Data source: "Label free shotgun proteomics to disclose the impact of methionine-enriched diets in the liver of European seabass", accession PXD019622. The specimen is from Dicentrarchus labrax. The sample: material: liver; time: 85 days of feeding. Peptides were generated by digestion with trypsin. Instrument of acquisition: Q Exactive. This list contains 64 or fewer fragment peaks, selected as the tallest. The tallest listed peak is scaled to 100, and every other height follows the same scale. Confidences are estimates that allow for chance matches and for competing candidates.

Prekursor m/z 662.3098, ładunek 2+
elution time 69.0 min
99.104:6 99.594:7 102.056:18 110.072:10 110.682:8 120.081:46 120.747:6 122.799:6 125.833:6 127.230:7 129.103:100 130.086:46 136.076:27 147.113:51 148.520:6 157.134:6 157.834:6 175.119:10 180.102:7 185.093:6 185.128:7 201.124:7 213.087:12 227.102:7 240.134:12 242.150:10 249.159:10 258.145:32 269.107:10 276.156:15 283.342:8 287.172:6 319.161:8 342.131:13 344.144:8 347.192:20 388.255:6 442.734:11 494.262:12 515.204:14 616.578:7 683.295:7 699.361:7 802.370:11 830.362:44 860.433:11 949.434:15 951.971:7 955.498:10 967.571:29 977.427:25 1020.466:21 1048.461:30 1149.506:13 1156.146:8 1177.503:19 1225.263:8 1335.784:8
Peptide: C(+39.99)AGSRPAFFAEK (0.70)
What each peak is:
99.104:6[unassigned] 99.594:7[unassigned] 102.056:18[imm(E)] 110.072:10[unassigned] 110.682:8[unassigned] 120.081:46[imm(F)] 120.747:6[unassigned] 122.799:6[unassigned] 125.833:6[unassigned] 127.230:7[unassigned] 129.103:100[y1-H2O] 130.086:46[y1-NH3] 136.076:27[unassigned] 147.113:51[y1] 148.520:6[unassigned] 157.134:6[unassigned] 157.834:6[unassigned] 175.119:10[unassigned] 180.102:7[unassigned] 185.093:6[unassigned] 185.128:7[unassigned] 201.124:7[unassigned] 213.087:12[unassigned] 227.102:7[unassigned] 240.134:12[unassigned] 242.150:10[unassigned] 249.159:10[unassigned] 258.145:32[y2-H2O] 269.107:10[unassigned] 276.156:15[y2] 283.342:8[unassigned] 287.172:6[unassigned] 319.161:8[unassigned] 342.131:13[unassigned] 344.144:8[unassigned] 347.192:20[y3] 388.255:6[unassigned] 442.734:11[unassigned] 494.262:12[y4] 515.204:14[b5] 616.578:7[unassigned] 683.295:7[b7] 699.361:7[unassigned] 802.370:11[a8] 830.362:44[b8] 860.433:11[unassigned] 949.434:15[a9] 951.971:7[unassigned] 955.498:10[unassigned] 967.571:29[unassigned] 977.427:25[b9] 1020.466:21[a10] 1048.461:30[b10] 1149.506:13[unassigned] 1156.146:8[unassigned] 1177.503:19[b11] 1225.263:8[unassigned] 1335.784:8[unassigned]